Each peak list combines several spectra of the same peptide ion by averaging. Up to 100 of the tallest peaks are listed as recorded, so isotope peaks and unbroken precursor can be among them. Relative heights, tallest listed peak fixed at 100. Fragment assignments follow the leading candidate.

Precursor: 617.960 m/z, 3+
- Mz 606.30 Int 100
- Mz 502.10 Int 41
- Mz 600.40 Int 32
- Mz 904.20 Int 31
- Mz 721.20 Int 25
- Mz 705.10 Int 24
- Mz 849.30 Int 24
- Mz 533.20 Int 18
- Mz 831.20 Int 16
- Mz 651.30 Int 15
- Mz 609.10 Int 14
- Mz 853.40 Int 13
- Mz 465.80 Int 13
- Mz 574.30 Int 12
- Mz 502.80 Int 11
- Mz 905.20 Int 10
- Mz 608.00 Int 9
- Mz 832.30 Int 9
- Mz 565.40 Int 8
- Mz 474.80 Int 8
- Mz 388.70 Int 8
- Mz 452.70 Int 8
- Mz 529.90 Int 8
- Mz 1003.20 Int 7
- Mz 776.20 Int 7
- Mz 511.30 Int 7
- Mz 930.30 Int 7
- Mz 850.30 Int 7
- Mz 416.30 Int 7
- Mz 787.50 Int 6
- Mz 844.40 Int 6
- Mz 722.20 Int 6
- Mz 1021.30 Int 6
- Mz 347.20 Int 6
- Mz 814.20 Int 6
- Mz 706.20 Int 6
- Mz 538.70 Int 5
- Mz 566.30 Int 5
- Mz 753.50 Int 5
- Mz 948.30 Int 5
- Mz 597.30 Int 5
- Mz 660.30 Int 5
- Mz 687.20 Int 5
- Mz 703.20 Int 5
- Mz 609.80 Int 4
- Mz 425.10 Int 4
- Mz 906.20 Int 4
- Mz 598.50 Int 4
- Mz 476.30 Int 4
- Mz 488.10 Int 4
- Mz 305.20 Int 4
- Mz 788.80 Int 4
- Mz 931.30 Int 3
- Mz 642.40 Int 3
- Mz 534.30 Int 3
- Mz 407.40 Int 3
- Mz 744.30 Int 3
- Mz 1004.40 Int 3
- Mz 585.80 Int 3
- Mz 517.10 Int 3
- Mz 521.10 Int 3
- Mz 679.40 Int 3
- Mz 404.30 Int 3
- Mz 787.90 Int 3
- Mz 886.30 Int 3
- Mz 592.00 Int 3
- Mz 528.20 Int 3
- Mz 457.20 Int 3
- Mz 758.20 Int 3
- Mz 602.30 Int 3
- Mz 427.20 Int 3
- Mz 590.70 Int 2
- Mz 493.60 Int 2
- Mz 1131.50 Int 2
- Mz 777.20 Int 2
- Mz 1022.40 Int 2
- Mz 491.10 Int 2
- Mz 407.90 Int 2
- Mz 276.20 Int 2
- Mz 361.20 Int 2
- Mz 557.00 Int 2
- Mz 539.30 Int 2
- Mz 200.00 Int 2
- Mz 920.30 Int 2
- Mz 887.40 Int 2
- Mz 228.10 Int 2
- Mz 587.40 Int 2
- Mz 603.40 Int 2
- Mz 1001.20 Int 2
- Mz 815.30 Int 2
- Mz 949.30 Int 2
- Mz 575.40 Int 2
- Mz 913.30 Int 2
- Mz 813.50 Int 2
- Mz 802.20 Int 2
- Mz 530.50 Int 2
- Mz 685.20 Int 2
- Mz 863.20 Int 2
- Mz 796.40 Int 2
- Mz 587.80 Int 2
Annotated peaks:
y3 +AEK 347.20
y5 +GE 533.20
y7 +TS 721.20
y8 +Q 849.30
y8(2+) 425.10
y9 +V 948.30
y9(2+) 474.80
y10(2+) +Q 538.70
y11(2+) +A 574.30
b4 491.10
b5 +T 592.00
b6 +I 705.10
b7 +A 776.20
b8 +Q 904.20
b9 +V 1003.20
b9(2+) 502.10
b10 +Q 1131.50
b16(2+) 853.40
y7-H2O 703.20
y8-H2O 831.20
y9-H2O(2+) 465.80
b6-H2O 687.20
b11-H2O(2+) 608.00
b12-H2O(2+) 651.30
y5 iso1 534.30
b6 iso1 706.20
y7 iso1 722.20
b7 iso1 777.20
y8-H2O iso1 832.30
y8 iso1 850.30
b8 iso1 905.20
y9 iso1 949.30
Top candidate: LM[+15.9949]DDTIAQVQTSGEAEK (0.99)
Modified residues: oxidation on M2
Elemental formula: C75H126N20O32S
Calculated monoisotopic mass: 1850.8568 Da
Intensity explained: 47%
Source protein: Glutamate/aspartate import solute-binding protein (gltI, P37902)
Residues: 248-264
Taxon: Escherichia coli
Order taken from the database: L1-D4, T11-S12, G13-E14, A15-E16

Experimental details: In terms of species, the sample is from Escherichia coli. Which fragmentation method? CID. The fragment scans are low resolution (about ±0.5 m/z).